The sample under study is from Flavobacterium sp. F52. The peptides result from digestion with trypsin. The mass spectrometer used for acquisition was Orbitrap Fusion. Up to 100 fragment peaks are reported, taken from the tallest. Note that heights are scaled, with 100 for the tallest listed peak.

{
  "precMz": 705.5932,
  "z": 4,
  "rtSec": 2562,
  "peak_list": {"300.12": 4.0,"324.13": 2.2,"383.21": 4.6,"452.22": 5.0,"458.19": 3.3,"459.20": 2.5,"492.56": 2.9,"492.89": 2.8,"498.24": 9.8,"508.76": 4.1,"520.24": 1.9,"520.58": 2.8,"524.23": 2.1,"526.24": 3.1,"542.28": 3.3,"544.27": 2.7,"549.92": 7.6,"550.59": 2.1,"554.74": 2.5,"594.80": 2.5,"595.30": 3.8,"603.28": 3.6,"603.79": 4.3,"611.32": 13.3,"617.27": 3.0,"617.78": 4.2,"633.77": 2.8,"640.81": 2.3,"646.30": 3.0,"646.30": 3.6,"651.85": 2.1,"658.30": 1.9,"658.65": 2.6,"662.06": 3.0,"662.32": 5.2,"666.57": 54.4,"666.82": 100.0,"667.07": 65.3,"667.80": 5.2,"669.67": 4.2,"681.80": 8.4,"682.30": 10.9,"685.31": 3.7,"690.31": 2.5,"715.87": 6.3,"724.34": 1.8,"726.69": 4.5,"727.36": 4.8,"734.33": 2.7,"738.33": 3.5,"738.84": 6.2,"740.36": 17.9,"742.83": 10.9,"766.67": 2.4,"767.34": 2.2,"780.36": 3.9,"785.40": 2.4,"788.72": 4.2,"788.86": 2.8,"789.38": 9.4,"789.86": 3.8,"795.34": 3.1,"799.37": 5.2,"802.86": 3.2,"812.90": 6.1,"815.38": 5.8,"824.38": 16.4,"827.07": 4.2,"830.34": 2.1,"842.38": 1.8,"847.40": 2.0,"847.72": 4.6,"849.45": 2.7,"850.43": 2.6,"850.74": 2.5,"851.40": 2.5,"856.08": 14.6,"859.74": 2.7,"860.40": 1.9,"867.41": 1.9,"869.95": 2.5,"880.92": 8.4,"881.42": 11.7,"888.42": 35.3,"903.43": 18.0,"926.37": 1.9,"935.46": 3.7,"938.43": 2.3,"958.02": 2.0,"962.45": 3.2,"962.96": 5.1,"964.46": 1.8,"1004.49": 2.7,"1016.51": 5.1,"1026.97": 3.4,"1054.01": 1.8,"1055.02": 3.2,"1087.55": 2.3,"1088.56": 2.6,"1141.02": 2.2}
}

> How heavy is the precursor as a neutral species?
The value is 2818.344 Da, the product of (m/z − 1.00728) and 4.

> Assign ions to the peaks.
666.82 -> y23++++ 13C, 667.07 -> y23++++ 13C2, 666.57 -> y23++++, 888.42 -> y23+++, 903.43 -> y7, 740.36 -> y6, 856.08 -> y22+++, 611.32 -> y5, 498.24 -> y4, 715.87 -> y12++, 812.90 -> y14++, 1016.51 -> y8, 452.22 -> y7++, 383.21 -> y3, 726.69 -> y19+++, 788.72 -> y20+++, 827.07 -> y21+++, 508.76 -> y8++, 300.12 -> int PSD, 542.28 -> y14+++, 544.27 -> y9++, 1088.56 -> y9 13C, 594.80 -> y10++, 1087.55 -> y9, 324.13 -> int GHE, 1054.01 -> y18++

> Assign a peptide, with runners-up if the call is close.
GVPSDWATHMIGHELTALYEIDHAR [firm]